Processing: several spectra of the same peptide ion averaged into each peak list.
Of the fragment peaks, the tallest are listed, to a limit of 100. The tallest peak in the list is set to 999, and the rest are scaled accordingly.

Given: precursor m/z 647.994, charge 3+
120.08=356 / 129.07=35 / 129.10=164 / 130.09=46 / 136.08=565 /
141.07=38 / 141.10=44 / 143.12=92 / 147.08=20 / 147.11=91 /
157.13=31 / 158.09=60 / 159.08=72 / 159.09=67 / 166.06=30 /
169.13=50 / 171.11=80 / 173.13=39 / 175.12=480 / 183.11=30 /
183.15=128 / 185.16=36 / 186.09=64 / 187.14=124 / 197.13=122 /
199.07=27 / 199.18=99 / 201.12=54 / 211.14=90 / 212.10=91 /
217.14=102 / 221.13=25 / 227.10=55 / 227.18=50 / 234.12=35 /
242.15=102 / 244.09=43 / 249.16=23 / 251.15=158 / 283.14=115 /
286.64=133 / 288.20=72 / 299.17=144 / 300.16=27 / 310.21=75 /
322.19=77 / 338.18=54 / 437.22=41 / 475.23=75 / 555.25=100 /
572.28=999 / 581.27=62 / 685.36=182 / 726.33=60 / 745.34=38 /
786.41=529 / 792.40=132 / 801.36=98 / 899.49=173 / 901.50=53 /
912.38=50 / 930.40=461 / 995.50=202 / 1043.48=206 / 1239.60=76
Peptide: LHADGSYGELLTLPNADR - 99%
Chemical formula: C84H132N24O29
Theoretical neutral mass: 1940.9592 Da
Share of listed intensity explained: 66%
Cleavages seen: 12 of 17
Protein's organism: Escherichia coli
Order not shown by the fragments: L1-H2, G5-S6, Y7-G8, N15-D17
Peak labels: 175.12: y1, 475.23: y4, 572.28: y5, 286.64: y5²⁺, 685.36: y6, 786.41: y7, 899.49: y8, 251.15: b2, 322.19: b3, 437.22: b4, 581.27: b6, 801.36: b8, 930.40: b9, 1043.48: b10, 158.09: y1-NH3, 555.25: y5-NH3, 726.33: b7-H2O, 912.38: b9-H2O, 1239.60: b12-H2O, 183.15: LP-CO internal, 186.09: NA internal, 199.18: LL-CO internal, 211.14: LP internal, 212.10: PN internal, 227.18: LL internal, 244.09: ADG internal, 283.14: PNA internal, 300.16: GEL internal, 136.08: Y immonium

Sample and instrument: The sample under study is from Escherichia coli. Precursor fragmentation: HCD.